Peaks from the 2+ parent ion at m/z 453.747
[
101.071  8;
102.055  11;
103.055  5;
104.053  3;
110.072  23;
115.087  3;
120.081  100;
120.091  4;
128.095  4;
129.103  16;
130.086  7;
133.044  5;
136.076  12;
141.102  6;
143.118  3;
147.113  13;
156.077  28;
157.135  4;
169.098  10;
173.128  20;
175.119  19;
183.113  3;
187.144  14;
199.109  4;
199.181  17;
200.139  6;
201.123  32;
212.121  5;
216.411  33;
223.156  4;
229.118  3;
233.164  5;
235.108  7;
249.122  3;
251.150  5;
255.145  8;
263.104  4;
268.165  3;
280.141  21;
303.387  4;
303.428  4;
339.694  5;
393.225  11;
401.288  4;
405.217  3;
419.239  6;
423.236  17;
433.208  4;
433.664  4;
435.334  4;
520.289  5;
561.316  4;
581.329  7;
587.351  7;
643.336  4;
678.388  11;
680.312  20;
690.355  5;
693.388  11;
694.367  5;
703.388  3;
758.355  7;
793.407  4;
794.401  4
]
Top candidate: LLC[Carbamidomethyl]TPFR (confidence 0.99)
Molecular formula: C41H67N11O10S
Matched intensity: 27%
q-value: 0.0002
From protein: Huntingtin (HTT, P42858)
Protein positions: 1996-2002
Protein's organism: Homo sapiens
Precursor neutral mass: 905.479 Da
Stretches of unproven order: P5-F6
Peak assignments: 175.119 y1+, 419.239 y3+, 520.289 y4+, 680.312 y5+, 793.407 y6+, 199.181 a2+, 120.081 immonium F, 133.044 immonium C(cam)

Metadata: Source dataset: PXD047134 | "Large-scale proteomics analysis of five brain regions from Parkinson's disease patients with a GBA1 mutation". organism=Homo sapiens. Conditions of this sample: material: brain tissue; clinical group: idiopathic Parkinson's disease. Enzyme: trypsin. Spectra were recorded on Q Exactive HF using HCD fragmentation.